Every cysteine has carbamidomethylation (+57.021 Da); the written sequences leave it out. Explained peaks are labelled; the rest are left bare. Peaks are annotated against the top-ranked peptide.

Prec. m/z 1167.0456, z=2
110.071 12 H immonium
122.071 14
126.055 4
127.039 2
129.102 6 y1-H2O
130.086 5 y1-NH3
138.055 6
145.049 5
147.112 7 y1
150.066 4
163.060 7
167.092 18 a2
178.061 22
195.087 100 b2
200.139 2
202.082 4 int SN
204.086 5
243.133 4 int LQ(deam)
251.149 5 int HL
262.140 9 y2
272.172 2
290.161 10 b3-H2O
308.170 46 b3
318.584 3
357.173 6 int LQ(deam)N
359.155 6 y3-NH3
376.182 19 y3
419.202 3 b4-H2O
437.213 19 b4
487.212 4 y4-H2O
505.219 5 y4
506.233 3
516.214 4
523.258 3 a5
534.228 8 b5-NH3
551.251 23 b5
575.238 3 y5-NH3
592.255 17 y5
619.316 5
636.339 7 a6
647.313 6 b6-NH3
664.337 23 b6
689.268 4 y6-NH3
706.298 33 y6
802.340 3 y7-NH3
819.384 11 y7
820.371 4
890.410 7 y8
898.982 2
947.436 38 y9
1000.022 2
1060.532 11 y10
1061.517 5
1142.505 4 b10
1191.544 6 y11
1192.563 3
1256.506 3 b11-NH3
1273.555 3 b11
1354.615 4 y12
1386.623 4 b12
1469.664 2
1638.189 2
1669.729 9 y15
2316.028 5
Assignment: GHLQ(deam)NISNNYMIGAINSENDK, confident
Modifications: deamidation on Q4; Error: +0.5 ppm; Matched intensity: 82%; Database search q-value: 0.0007; Protein match: Aconitate hydratase, mitochondrial (DASC09_030410, A0AAV5QMB7); Residues: 610-630

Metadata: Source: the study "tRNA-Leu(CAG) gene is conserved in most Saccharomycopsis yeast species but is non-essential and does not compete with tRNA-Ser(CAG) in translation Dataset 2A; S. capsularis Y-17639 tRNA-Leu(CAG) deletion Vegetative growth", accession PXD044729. Taxonomy: Saccharomycopsis capsularis. Conditions of this sample: strain: NRRL Y-17639; genotype: tRNA-Leu(CAG) deletion; material: cells; medium: YPD agar; time: 3 days vegetative growth. The peptides result from digestion with trypsin. For these measurements the instrument was Q Exactive. Fragment m/z values are singly charged equivalents where a charge could be assigned, and as recorded otherwise.